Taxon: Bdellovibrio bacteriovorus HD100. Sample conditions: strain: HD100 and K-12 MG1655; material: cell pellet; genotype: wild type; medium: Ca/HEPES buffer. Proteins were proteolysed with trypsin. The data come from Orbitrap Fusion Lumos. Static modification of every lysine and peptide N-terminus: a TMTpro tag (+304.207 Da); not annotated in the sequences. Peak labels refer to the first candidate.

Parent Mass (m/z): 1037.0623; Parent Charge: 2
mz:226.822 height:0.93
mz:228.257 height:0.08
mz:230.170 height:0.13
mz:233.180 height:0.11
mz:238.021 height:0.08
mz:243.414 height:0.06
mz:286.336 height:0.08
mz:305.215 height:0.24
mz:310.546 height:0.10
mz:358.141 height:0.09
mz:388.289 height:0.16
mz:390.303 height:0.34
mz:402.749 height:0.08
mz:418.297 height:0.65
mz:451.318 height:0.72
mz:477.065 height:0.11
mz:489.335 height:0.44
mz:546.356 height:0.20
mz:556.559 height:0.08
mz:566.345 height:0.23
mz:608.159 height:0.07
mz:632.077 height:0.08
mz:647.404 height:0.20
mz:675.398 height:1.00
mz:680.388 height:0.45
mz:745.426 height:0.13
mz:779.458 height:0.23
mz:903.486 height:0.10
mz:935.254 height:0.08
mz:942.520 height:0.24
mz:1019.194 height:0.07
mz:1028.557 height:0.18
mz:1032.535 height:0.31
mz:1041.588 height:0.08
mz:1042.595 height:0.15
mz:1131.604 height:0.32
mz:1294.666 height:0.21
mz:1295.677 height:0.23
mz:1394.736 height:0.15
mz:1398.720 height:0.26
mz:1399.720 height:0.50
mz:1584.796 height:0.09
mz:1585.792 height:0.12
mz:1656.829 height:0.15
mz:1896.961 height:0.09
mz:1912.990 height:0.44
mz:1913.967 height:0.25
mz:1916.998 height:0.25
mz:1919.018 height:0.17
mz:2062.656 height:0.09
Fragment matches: 305.215 -> whole tag, 358.141 -> int EPM, 390.303 -> a1+, 418.297 -> b1+, 451.318 -> y1+, 489.335 -> b2+, 546.356 -> b3+, 566.345 -> y2+, 647.404 -> a4+, 675.398 -> b4+, 680.388 -> y3+, 779.458 -> y4+, 903.486 -> b6+, 942.520 -> y5+, 1028.557 -> parent-NH3++, 1032.535 -> b7+, 1041.588 -> y6+, 1131.604 -> b8+, 1294.666 -> b9+, 1295.677 -> b9+ M+1, 1398.720 -> y9+, 1584.796 -> y11+, 1585.792 -> y11+ M+1
Possible peptides:
- LAGEPMEVYVNDK [99%]
Calculated monoisotopic mass: 2072.1109 Da
Precursor mass error: -0.4 ppm
Bond coverage: 11 of 12
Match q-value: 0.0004
Taxon: Bdellovibrio bacteriovorus
Neutral mass: 2072.110 Da